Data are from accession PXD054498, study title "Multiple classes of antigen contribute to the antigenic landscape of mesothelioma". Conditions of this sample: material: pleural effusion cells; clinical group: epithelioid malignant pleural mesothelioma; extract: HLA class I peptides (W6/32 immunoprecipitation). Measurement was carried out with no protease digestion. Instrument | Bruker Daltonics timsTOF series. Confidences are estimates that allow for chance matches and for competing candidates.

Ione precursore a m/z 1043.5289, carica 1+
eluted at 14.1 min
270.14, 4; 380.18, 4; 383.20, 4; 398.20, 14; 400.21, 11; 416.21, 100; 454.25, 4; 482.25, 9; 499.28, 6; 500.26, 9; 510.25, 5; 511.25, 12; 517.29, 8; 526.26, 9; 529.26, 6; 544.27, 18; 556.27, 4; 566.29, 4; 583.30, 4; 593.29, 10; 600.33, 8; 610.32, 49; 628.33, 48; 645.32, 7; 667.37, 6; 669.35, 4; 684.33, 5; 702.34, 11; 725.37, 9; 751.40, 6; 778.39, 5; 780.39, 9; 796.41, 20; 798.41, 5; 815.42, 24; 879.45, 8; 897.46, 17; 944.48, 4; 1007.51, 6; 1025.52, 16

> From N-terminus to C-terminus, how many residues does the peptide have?
The peptide is 10 residues long.

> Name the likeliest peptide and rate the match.
VELGTQPATQ - 99%

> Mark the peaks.
| m/z | ion |
|---|---|
| 270.14 | internal PAT |
| 398.20 | y4-18 |
| 400.21 | internal LGTQ |
| 416.21 | y4 |
| 482.25 | b5-18 |
| 500.26 | b5 |
| 526.26 | y5-18 |
| 544.27 | y5 |
| 600.33 | a6 |
| 610.32 | b6-18 |
| 628.33 | b6 |
| 645.32 | y6 |
| 684.33 | y7-18 |
| 702.34 | y7 |
| 725.37 | b7 |
| 778.39 | b8-18 |
| 796.41 | b8 |
| 815.42 | y8 |
| 879.45 | b9-18 |
| 897.46 | b9 |
| 944.48 | y9 |
| 1025.52 | parent-18 |

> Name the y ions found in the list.
y4, y5, y6, y7, y8 and y9.

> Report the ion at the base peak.
m/z 416.21 corresponds to y4, i.e. the last 4 residues (PATQ), charge 1+.

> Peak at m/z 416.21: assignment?
m/z 416.21 is assigned as y4, that is, the last 4 residues (PATQ), charge 1+.

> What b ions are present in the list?
b5, b6, b7, b8 and b9.